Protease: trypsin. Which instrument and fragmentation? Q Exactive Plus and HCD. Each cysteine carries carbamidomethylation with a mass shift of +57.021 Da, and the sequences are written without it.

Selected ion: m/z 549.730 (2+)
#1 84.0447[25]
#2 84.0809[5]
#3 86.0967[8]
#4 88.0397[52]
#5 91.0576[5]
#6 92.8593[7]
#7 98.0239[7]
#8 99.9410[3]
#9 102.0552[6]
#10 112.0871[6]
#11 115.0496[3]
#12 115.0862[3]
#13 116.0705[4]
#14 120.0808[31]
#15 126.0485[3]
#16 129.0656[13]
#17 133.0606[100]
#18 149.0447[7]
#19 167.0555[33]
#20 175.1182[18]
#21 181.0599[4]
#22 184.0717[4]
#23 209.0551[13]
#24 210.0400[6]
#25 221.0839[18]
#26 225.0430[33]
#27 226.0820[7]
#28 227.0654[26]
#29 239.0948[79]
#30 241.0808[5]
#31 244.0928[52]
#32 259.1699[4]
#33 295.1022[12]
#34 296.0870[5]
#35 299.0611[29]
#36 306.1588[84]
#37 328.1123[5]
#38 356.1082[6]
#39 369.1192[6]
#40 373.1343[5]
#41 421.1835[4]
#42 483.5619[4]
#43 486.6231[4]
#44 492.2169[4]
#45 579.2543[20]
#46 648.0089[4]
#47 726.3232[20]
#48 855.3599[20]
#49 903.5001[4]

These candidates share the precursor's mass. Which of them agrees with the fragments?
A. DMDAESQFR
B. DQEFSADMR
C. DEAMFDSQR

DQEFSADMR, listed as B. Ion matches (b and y): 2 for A, 9 for B and 2 for C.

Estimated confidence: 0.99
Ion assignments:
immonium E-H2O: 84.0447
a1: 88.0397
immonium E: 102.0552
immonium R-NH3: 112.0871
immonium F: 120.0808
y1: 175.1182
b2-H2O: 226.0820
b2-NH3: 227.0654
b2: 244.0928
y2: 306.1588
b3-NH3: 356.1082
b3: 373.1343
y3: 421.1835
y4: 492.2169
y5: 579.2543
y6: 726.3232
y7: 855.3599